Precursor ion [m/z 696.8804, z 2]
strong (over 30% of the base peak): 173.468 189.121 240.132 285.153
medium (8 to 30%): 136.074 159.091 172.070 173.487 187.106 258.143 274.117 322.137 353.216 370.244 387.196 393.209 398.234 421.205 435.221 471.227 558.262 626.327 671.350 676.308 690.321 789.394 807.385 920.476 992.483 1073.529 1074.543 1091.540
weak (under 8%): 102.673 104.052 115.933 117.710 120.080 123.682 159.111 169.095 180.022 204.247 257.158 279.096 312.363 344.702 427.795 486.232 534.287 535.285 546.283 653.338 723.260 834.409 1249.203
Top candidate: VSAYISWINGIIG
Confidence: confident
PTMs: none
Formula: C66H101N15O18
Calculated monoisotopic mass: 1391.7449 Da
Precursor error: +1.0 ppm
Order not fixed by the main ion series: V1-S2, S6-I8, N9-G10, I12-G13
Explained peaks: 136.074 [Y immonium], 159.091 [W immonium], 159.111 [a2], 169.095 [b2-H2O], 187.106 [b2], 189.121 [y2], 240.132 [b3-H2O], 258.143 [b3], 285.153 [int. ING], 322.137 [int. SAY], 387.196 [int. ISW], 393.209 [a4], 398.234 [int. INGI], 421.205 [b4], 435.221 [int. SAYI], 471.227 [int. WING], 534.287 [b5], 920.476 [b8], 1073.529 [b10-H2O], 1091.540 [b10]

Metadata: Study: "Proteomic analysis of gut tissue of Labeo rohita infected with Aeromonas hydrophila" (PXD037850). organism=Labeo rohita. Sample conditions: material: intestine tissue; treatment: vehicle (PBS injection); time: 48 hours post infection. Protease for the digest: trypsin. Spectra were recorded on Orbitrap Fusion using HCD fragmentation.